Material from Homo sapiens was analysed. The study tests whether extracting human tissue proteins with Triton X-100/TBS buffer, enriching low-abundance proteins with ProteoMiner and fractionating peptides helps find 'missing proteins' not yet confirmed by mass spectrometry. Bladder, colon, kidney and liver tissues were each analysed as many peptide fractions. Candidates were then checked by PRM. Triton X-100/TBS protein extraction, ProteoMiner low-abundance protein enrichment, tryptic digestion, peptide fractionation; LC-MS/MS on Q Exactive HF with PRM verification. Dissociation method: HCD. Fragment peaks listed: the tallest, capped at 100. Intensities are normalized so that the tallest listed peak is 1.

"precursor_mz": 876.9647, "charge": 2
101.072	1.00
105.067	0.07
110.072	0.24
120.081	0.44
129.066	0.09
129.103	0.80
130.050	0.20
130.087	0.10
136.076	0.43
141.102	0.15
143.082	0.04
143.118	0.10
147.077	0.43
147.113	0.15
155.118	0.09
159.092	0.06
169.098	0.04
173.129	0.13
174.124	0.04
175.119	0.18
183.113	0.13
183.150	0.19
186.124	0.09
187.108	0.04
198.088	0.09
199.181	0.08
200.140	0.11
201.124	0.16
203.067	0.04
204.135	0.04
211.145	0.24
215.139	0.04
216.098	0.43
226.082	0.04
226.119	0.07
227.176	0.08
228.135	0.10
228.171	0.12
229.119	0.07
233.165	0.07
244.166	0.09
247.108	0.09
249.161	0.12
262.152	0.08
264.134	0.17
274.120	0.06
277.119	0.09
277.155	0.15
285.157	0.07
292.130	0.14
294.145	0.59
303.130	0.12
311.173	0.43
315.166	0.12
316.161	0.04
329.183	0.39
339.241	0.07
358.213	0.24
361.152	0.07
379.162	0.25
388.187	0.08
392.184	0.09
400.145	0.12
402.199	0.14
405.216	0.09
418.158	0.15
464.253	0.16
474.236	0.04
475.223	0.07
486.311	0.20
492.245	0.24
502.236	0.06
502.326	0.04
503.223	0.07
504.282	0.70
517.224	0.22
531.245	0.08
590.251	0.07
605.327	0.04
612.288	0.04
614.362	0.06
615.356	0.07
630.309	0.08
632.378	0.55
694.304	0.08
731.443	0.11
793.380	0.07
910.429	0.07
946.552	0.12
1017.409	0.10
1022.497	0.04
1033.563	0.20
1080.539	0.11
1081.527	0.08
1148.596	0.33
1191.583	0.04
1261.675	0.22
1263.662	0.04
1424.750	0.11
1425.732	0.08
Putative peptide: LSQYLDSSQVKPLFQ (firm)
Modified residues: none
Molecular formula: C80H125N19O25
Calculated mass: 1751.9094 Da
Bond coverage: 10 of 14
Protein's organism: Homo sapiens
Annotation:
m/z 101.072: immonium Q
m/z 504.282: y4
m/z 294.145: y2
m/z 632.378: y5
m/z 120.081: immonium F
m/z 311.173: b3-H2O
m/z 216.098: int(SQ)
m/z 136.076: immonium Y
m/z 147.077: y1
m/z 329.183: b3
m/z 1148.596: y10
m/z 379.162: int(SQY)
m/z 492.245: b4
m/z 211.145: int(PL)
m/z 358.213: int(PLF)
m/z 1261.675: y11
m/z 1033.563: y9
m/z 130.050: y1-NH3
m/z 486.311: int(KPLF)
m/z 183.150: int(PL-CO)
m/z 264.134: int(QY-CO)
m/z 201.124: b2
m/z 464.253: a4
m/z 418.158: int(DSSQ)
m/z 277.155: int(YL)
m/z 292.130: int(QY)
m/z 402.199: int(SSQV)
m/z 173.129: a2
m/z 183.113: b2-H2O
m/z 303.130: int(SSQ)
m/z 228.171: int(VK)
m/z 315.166: int(SQV)
m/z 249.161: int(YL-CO)
m/z 1424.750: y12
m/z 200.140: int(QV-CO)
m/z 731.443: y6
m/z 228.135: int(QV)
m/z 277.119: y2-NH3
m/z 405.216: int(QYL)
m/z 198.088: int(SQ-H2O)
m/z 392.184: int(YLD)
m/z 129.066: y1-H2O
m/z 229.119: int(LD)
m/z 615.356: y5-NH3
m/z 361.152: int(SQY-H2O)
m/z 475.223: b4-NH3
m/z 339.241: int(KPL)
m/z 474.236: b4-H2O
m/z 203.067: int(DS)
m/z 605.327: b5